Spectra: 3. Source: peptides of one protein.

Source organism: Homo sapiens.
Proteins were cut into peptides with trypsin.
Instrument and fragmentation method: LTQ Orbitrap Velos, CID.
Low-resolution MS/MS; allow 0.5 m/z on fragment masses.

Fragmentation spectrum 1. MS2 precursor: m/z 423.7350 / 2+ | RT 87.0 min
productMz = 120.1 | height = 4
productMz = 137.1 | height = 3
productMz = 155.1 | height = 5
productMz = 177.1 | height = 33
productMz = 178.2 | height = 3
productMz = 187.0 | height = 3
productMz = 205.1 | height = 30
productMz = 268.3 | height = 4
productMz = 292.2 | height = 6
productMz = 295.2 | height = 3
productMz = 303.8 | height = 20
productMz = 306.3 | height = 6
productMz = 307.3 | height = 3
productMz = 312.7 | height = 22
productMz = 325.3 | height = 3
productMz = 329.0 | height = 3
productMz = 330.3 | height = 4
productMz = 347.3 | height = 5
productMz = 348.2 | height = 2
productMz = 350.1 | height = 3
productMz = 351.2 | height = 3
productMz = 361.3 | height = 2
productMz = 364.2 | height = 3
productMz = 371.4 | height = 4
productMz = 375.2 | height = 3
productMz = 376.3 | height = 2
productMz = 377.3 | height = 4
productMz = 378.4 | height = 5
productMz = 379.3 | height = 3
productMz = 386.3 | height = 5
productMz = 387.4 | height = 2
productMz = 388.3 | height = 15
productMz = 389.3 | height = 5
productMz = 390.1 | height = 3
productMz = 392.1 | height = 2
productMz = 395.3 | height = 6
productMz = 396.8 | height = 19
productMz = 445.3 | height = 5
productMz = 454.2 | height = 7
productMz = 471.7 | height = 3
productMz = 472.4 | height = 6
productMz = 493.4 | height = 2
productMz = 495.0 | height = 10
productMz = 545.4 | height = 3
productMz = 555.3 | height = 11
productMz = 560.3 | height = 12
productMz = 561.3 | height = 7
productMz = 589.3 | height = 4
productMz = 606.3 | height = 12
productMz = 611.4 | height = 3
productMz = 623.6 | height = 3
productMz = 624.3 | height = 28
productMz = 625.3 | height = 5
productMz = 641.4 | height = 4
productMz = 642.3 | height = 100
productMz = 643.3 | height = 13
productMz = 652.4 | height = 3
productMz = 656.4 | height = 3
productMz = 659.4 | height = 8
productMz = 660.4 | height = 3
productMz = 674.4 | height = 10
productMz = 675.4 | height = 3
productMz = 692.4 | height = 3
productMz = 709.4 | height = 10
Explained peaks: 120.1 (imm F), 155.1 (y1+), 177.1 (a2+), 187.0 (b2-H2O+), 205.1 (b2+), 268.3 (y2+), 292.2 (b3+), 312.7 (y5-H2O++), 375.2 (b4-H2O+), 454.2 (y3+), 555.3 (y4+), 624.3 (y5-H2O+), 642.3 (y5+), 643.3 (y5+ iso1), 674.4 (b6-H2O+), 675.4 (b6-H2O+ iso1), 692.4 (b6+)
Peptide: GFSTWLK[Label:13C(6)15N(2)] - 0.99

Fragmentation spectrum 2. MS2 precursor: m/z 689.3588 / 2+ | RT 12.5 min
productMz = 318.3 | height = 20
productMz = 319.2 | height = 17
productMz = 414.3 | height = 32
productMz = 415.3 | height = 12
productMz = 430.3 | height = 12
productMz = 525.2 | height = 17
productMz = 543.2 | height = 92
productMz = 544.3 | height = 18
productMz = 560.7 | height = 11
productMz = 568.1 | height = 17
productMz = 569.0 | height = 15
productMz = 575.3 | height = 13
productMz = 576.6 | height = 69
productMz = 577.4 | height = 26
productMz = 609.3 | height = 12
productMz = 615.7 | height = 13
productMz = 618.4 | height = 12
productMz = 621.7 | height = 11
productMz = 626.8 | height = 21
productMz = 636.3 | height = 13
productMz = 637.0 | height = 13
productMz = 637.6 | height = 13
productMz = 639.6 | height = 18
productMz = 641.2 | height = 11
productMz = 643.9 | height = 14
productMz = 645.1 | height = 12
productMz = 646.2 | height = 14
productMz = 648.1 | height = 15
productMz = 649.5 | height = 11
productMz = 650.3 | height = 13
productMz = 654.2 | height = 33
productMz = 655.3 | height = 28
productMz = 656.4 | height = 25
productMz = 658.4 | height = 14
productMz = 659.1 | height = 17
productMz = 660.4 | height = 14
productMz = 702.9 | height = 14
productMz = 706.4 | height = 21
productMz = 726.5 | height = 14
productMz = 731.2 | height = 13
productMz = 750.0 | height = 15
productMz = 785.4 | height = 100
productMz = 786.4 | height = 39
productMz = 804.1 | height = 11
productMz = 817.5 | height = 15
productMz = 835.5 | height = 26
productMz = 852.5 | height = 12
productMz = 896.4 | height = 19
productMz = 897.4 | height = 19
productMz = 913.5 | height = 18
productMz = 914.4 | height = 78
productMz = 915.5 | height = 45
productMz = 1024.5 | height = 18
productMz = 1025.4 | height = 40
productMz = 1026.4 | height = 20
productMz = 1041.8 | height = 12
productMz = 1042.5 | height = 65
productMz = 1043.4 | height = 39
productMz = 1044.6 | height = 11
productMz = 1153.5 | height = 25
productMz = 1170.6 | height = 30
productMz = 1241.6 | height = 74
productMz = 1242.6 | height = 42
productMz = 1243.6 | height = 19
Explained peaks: 414.3 (y3+), 415.3 (y3+ iso1), 543.2 (y4+), 544.3 (y4+ iso1), 575.3 (b5-H2O+), 706.4 (b6+), 785.4 (y6+), 786.4 (y6+ iso1), 817.5 (b7-H2O+), 835.5 (b7+), 914.4 (y7+), 915.5 (y7+ iso1), 1024.5 (y8-H2O+), 1042.5 (y8+), 1043.4 (y8+ iso1), 1153.5 (y9-NH3+), 1170.6 (y9+), 1241.6 (y10+), 1242.6 (y10+ iso1)
Peptide: K[Label:13C(6)15N(2)]AQQELEEQTR[Label:13C(6)15N(4)] - 0.99

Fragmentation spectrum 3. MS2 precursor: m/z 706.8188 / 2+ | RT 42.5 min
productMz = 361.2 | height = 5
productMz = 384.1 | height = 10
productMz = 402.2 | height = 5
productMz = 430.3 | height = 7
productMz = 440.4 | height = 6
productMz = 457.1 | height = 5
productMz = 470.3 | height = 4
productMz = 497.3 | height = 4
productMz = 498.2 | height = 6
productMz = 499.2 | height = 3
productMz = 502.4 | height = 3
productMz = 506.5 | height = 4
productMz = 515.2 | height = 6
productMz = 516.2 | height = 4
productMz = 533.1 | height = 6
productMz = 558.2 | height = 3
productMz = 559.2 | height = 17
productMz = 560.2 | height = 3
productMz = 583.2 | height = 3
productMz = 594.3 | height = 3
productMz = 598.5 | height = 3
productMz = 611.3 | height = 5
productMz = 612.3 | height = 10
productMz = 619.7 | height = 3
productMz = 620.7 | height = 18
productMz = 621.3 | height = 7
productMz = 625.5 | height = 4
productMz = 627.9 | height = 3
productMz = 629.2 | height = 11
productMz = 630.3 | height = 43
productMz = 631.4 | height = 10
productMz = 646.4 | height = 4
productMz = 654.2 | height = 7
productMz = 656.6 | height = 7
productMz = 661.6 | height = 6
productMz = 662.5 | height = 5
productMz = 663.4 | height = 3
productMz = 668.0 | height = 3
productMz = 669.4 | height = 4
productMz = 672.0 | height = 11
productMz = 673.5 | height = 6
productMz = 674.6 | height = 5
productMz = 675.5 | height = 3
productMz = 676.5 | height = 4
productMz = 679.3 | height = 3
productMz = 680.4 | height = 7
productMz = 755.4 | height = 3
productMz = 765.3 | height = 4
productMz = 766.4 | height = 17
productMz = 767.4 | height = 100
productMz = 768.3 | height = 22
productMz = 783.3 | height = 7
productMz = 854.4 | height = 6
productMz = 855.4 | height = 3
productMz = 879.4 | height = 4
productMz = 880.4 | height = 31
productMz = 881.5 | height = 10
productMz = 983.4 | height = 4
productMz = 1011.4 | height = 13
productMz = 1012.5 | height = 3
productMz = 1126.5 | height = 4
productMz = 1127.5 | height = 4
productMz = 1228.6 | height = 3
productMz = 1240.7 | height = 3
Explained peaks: 384.1 (b4-H2O+), 402.2 (b4+), 430.3 (y3+), 515.2 (b5-H2O+), 533.1 (b5+), 559.2 (y4+), 560.2 (y4+ iso1), 612.3 (y5-H2O+), 620.7 (y10++), 629.2 (b6-NH3+), 630.3 (y5+), 631.4 (y5+ iso1), 646.4 (b6+), 765.3 (b7-H2O+), 766.4 (b7-NH3+), 767.4 (y6+), 768.3 (y6+ iso1), 783.3 (b7+), 854.4 (b8+), 855.4 (b8+ iso1), 880.4 (y7+), 881.5 (y7+ iso1), 983.4 (b9+), 1011.4 (y8+), 1012.5 (y8+ iso1), 1126.5 (y9+), 1228.6 (b11+)
Peptide: TANDMIHAENMR[Label:13C(6)15N(4)] - 0.99

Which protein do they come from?
Moesin (MSN, P26038).

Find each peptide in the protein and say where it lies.
GFSTWLK (54-60), KAQQELEEQTR (360-370), TANDMIHAENMR (539-550).

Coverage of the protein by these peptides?
Out of 577 residues, 30; that is 5%.